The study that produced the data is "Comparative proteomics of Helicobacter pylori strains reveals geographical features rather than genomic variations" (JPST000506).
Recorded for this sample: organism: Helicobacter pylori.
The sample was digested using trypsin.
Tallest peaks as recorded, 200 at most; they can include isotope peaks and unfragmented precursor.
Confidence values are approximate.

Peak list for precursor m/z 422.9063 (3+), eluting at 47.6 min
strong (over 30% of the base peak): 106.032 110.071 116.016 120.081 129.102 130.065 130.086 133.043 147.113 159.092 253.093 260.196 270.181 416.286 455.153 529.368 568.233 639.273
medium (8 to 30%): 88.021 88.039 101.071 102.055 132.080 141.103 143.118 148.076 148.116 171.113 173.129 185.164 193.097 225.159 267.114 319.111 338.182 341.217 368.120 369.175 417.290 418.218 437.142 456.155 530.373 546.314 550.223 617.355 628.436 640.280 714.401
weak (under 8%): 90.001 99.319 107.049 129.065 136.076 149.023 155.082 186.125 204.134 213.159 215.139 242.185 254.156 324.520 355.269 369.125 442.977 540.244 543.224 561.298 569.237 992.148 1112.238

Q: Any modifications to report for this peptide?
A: No reportable modification.

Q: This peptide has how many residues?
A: 12 residues in total.

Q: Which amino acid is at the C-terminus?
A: K, that is, lysine.

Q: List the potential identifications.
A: DHDSIAVIGVIK (0.99)

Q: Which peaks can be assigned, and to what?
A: 88.039 a1, 110.071 Imm-H, 129.102 y1-H2O, 130.086 y1-NH3, 143.118 int. AV-CO, 147.113 y1, 148.116 y1 isotope, 171.113 int. AV, 185.164 int. VI-CO, 213.159 int. VI, 242.185 y2-H2O, 253.093 b2, 260.196 y2, 270.181 int. VIG, 341.217 int. AVIG, 368.120 b3, 369.125 b3 isotope, 416.286 y4, 417.290 y4 isotope, 437.142 b4-H2O, 455.153 b4, 456.155 b4 isotope, 529.368 y5, 530.373 y5 isotope, 540.244 a5, 550.223 b5-H2O, 568.233 b5, 569.237 b5 isotope, 628.436 y6, 639.273 b6, 640.280 b6 isotope

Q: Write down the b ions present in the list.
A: b2, b3, b4, b5 and b6.

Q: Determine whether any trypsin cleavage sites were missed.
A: It has none.

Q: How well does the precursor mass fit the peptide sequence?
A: The calculated m/z is 422.9066, so the error is -0.7 ppm.

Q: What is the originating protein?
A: Large ribosomal subunit protein bL25 (rplY, P56078, Helicobacter pylori), residues 165 to 176.